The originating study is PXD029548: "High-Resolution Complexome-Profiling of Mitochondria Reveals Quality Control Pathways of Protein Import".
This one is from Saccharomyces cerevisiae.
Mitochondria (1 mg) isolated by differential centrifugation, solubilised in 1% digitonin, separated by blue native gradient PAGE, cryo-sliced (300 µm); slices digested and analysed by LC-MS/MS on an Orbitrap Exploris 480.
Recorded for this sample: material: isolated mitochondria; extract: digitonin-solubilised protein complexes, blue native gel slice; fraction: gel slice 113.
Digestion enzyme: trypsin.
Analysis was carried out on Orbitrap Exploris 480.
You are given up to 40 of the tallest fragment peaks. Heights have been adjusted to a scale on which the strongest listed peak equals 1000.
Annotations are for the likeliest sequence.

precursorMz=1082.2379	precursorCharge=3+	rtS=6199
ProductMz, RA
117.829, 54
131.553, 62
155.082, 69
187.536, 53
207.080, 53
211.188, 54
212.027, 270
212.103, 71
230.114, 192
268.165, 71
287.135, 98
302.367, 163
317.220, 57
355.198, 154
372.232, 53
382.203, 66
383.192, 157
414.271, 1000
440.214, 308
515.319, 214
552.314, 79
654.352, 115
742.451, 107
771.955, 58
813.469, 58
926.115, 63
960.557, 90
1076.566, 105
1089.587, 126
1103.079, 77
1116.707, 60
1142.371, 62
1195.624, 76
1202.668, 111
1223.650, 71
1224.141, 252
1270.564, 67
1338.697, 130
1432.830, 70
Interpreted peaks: 155.08 (internal-PG) | 212.10 (b2-H2O) | 230.11 (b2) | 268.17 (internal-PGL) | 287.14 (b3) | 317.22 (y3) | 382.20 (b4-H2O) | 383.19 (b4-NH3) | 414.27 (y4) | 440.21 (b5-NH3) | 515.32 (y5) | 552.31 (b6-H2O) | 654.35 (b7-NH3) | 742.45 (y7) | 813.47 (y8) | 960.56 (y9) | 1076.57 (parent-NH3+++) | 1089.59 (y10) | 1202.67 (y11) | 1223.65 (y22++)
Suggested sequence: QTGLGLTQGWSNTNNLQTKLEFANLTPGLK 90%
Mods: none | Elemental formula: C143H230N40O46 | Precursor mass error: +0.9 ppm | Intensity explained: 63% | Backbone bonds with an ion: 11 of 29 | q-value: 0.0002 | Protein: Non-selective voltage-gated ion channel 1 (POR1, P04840) | Taxon: Saccharomyces cerevisiae | Neutral mass: 3243.692 Da | Order not shown by the fragments: Q1-T2, L4-Q8, G9-K19, N24-L25, G28-K30